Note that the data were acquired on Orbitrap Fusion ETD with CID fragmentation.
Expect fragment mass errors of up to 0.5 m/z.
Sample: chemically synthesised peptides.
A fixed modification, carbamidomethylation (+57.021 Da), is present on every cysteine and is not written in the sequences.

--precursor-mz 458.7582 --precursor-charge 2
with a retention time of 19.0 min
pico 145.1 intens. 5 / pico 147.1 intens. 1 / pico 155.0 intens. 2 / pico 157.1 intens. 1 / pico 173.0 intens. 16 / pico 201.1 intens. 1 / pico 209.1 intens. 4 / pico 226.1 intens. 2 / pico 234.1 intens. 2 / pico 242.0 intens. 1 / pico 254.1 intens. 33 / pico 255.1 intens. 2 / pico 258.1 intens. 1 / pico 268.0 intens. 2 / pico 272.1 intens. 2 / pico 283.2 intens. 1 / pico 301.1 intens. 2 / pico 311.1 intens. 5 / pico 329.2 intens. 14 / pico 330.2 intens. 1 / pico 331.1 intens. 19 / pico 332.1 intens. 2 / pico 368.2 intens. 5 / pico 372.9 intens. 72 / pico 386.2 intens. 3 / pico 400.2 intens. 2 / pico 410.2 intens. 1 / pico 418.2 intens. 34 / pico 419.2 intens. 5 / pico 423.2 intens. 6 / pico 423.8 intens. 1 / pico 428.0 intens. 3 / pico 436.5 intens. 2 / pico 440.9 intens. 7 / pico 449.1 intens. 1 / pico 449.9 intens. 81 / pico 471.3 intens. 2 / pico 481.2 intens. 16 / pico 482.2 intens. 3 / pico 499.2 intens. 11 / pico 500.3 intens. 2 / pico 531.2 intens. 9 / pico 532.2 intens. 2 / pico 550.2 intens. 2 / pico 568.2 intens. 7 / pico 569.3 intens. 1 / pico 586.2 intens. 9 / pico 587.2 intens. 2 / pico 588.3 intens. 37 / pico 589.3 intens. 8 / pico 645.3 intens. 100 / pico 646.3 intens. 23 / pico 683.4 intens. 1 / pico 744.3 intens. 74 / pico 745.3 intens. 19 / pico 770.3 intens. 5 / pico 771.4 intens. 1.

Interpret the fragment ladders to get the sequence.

The precursor m/z of 458.7582 at charge 2+ translates to a neutral mass of 915.502 Da.

y ions: C-terminus first, starting mass water plus a proton (19.018):
y2 234.1: +215.1 = a gap, perhaps K/Q + S, or N + T
y3 331.1: +97.0 = P
y4 418.2: +87.1 = S
y5 531.2: +113.0 = L/I
y6 588.3: +57.1 = G
y7 645.3: +57.0 = G
y8 744.3: +99.0 = V
How far from the last y ion to MH+? 172.2 = a gap, perhaps A + T, or D + G

Stepping through the b ions from the N-terminus, beginning from a proton (1.007):
b2 173.0: +172.0 = a gap, perhaps A + T, or D + G
b3 272.1: +99.1 = V
b4 329.2: +57.1 = G
b5 386.2: +57.0 = G
b6 499.2: +113.0 = L/I
b7 586.2: +87.0 = S
b9 770.3: +184.1 = a gap, perhaps A + L/I, or P + S
Remainder from the last b ion to MH+ minus water: 128.2 = K/Q

The complement of y 234.1 lies 86.9 from b 770.3: S

So far the sequence reads [gap 172.0]VGGLSPS(K/Q), with masses in place of the unread parts. Each L may be isoleucine.

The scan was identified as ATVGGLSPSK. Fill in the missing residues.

The gap of 172.0 is AT, calculated 172.085.
Whole peptide: calculated 915.503 Da, measured 915.502.

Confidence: 0.99
Peak identities:
y2 +SK: 234.1
y3 +P: 331.1
y4 +S: 418.2
y5 +L: 531.2
y6 +G: 588.3
y7 +G: 645.3
y8 +V: 744.3
y8^2: 372.9
y9^2 +T: 423.2
b2 +AT: 173.0
b3 +V: 272.1
b4 +G: 329.2
b5 +G: 386.2
b6 +L: 499.2
b7 +S: 586.2
b9 +PS: 770.3
b3-18: 254.1
b4-18: 311.1
b5-18: 368.2
b6-18: 481.2
b7-18: 568.2
a2: 145.1
precursor-18^2: 449.9
y4 iso1: 419.2
b6 iso1: 500.3
y5 iso1: 532.2
b7-18 iso1: 569.3
b7 iso1: 587.2
y6 iso1: 589.3
y7 iso1: 646.3
y8 iso1: 745.3
b9 iso1: 771.4